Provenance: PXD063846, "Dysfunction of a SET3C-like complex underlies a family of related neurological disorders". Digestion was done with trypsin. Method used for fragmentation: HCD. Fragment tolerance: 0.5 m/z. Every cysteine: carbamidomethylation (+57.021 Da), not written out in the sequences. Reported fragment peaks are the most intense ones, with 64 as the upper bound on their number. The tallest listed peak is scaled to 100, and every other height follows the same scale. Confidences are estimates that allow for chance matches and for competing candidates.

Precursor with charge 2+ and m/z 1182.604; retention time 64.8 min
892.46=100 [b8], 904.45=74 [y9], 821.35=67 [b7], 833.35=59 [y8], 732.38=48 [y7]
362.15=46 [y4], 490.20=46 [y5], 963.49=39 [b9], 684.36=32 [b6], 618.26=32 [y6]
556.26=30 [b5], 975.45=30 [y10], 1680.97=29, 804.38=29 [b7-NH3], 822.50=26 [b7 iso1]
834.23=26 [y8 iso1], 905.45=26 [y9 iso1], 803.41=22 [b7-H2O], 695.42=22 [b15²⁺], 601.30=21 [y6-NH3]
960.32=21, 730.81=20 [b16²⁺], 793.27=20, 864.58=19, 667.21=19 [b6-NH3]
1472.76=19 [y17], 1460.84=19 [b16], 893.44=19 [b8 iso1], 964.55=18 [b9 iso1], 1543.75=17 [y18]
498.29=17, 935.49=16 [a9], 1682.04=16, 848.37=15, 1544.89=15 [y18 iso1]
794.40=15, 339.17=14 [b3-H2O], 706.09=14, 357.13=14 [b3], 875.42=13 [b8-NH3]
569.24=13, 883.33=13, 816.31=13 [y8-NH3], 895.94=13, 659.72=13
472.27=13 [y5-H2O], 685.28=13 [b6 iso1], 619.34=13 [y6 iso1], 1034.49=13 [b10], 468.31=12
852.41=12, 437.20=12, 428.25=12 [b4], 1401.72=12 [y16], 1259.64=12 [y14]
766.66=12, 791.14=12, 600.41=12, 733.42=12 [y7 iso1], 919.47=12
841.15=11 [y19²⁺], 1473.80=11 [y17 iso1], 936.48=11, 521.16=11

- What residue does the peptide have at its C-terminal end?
  It is lysine (K).

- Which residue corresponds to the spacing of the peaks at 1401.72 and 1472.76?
  The distance between the peaks is 71.04, which fits the residue mass of alanine (A), 71.04.

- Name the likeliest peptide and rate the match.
  * DKLAQQHAAAAAAAAAATNQQGSAK | 0.99